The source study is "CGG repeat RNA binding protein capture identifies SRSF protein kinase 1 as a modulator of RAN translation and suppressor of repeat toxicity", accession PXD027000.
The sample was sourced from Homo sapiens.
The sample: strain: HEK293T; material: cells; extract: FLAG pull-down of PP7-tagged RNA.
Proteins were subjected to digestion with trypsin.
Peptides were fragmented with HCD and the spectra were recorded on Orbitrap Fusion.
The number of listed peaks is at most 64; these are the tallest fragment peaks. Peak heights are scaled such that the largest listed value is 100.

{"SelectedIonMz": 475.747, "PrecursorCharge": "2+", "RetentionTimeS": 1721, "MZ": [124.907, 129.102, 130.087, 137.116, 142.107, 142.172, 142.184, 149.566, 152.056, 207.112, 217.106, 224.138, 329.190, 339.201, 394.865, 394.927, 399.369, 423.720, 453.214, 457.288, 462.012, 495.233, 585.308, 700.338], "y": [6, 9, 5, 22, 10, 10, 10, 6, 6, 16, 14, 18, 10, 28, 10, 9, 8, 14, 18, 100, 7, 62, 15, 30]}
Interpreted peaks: 585.31: y6 | 700.34: y7 | 453.21: b4 | 137.12: y1-H2O
Interpretation: NK[Label:13C(6)15N(2)]DSASGQK[Label:13C(6)15N(2)]
Est. probability: 0.75